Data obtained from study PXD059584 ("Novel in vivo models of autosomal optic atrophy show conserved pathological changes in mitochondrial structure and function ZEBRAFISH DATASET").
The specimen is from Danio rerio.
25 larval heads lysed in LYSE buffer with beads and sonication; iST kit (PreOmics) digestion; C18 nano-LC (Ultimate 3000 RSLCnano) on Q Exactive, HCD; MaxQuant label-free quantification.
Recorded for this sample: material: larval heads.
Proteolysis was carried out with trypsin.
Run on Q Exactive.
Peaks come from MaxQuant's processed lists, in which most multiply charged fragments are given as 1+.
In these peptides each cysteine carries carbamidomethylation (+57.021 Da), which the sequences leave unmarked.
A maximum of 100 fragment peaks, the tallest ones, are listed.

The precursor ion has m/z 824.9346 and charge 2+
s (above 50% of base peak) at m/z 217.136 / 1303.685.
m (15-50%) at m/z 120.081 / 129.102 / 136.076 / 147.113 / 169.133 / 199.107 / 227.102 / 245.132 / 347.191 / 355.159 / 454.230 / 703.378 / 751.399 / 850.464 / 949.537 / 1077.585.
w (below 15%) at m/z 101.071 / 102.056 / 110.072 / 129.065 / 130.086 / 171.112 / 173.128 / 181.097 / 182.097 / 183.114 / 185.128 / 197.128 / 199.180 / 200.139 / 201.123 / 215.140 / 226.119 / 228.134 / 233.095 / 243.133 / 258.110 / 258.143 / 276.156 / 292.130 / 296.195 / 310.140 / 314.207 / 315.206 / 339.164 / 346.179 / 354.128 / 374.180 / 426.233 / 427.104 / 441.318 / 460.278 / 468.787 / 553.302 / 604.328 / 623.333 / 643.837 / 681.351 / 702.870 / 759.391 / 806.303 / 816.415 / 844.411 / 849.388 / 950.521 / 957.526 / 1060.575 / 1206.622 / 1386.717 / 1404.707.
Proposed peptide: LMTPEQVVQYIAEK (confident, 99%)
Mods: none; Calculated monoisotopic mass: 1647.8542 Da; Precursor mass error: +0.3 ppm; Matched intensity: 76%; Bond coverage: 12 of 13; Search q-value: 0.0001; Protein match: Acyl carrier protein (ndufab1a, Q6DH81); Observed mass: 1647.855 Da; Residues the ladder does not order: L1-M2
Assigned peaks: y11 at 1303.685, a2 at 217.136, b2 at 245.132, y7 at 850.464, internal PEQ at 355.159, y3 at 347.191, y9 at 1077.585, immonium Y at 136.076, internal TP at 199.107, y6 at 751.399, internal PE at 227.102, y12++ 13C at 703.378, y1 at 147.113, internal PEQV at 454.230, y1-H2O at 129.102, y8 at 949.537, y10 at 1206.622, y12++ at 702.870, b3 at 346.179, y5 at 623.333, y12-H2O at 1386.717, immonium Q at 101.071, y11-NH3++ at 643.837, y2-H2O at 258.143, y1-NH3 at 130.086, internal TP-CO at 171.112, y2 at 276.156, internal TP-H2O at 181.097, internal MT at 233.095, internal QV at 228.134, internal PEQVVQ at 681.351, y13-H2O++ at 759.391, internal QV-CO at 200.139, immonium E at 102.056, p-NH3++ at 816.415, internal IA at 185.128, y9-NH3 at 1060.575, y4 at 460.278, internal QY at 292.130